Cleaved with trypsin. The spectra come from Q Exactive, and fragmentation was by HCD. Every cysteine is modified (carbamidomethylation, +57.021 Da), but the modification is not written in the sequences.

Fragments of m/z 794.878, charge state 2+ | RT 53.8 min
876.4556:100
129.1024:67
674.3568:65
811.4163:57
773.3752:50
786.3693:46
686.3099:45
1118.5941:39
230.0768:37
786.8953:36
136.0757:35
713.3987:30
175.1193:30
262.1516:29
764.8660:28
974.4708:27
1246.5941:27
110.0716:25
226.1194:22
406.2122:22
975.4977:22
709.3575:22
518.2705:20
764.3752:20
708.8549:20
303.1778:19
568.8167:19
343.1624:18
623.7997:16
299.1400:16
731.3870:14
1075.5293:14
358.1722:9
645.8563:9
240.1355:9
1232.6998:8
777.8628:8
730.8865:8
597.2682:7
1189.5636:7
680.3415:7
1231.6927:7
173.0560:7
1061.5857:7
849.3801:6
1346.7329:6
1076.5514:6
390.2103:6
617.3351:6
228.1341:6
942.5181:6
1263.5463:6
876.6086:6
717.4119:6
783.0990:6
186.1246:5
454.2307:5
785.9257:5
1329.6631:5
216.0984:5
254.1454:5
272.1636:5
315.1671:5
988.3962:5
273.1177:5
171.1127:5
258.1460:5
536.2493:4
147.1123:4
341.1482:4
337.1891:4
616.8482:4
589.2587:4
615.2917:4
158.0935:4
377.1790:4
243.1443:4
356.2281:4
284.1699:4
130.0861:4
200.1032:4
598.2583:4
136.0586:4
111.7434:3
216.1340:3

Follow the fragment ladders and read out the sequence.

For the precursor at m/z 794.878 in charge state 2+, the neutral mass is 1587.741 Da.

Reading the y ions from the C-terminus, with water plus a proton (19.018) as the start:
y1 175.1193: +156.1015 = R
y2 262.1516: +87.0323 = S
y3 390.2103: +128.0587 = Q
y4 518.2705: +128.0602 = Q
y5 617.3351: +99.0646 = V
y6 674.3568: +57.0217 = G
y7 811.4163: +137.0595 = H
y8 974.4708: +163.0545 = Y
y9 1075.5293: +101.0585 = T
y10 1189.5636: +114.0343 = N
y11 1246.5941: +57.0305 = G
Intact peptide (MH+) less the final y ion: 342.15 = an unresolved gap

The b ladder begins at 1.007 (a proton) and is read from the N-terminus:
b ion 173.0560: +172.0487 = tentatively D + G, order unknown
b ion 230.0768: +57.0208 = G
b ion 343.1624: +113.0856 = L/I

These singly charged ions give only part of the sequence: {172.0487}GLGNTYHGVQQSR. L stands for leucine or isoleucine, which have the same mass.

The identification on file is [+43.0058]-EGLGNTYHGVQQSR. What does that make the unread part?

[+43.0058]-E accounts for the 172.0487 gap (calc. 172.048).
Its calculated mass is 1587.739 Da, and the precursor gives 1587.741.

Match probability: 0.90
Ion assignments:
mz,ion
110.07,immonium H
136.08,immonium Y
158.09,y1-NH3
171.11,internal GL
173.06,b1
175.12,y1
216.10,internal NT
228.13,internal VQ
230.08,b2
262.15,y2
273.12,internal GNT
315.17,a3
343.16,b3
390.21,y3
406.21,y7²⁺
518.27,y4
536.25,b10²⁺
597.27,b6-H2O
615.29,y11-NH3²⁺
617.34,y5
623.80,y11²⁺
674.36,y6
680.34,y12²⁺
708.85,y13²⁺
709.36,y13²⁺ isotope
786.37,p-NH3²⁺
811.42,y7
974.47,y8
1075.53,y9
1189.56,y10
1246.59,y11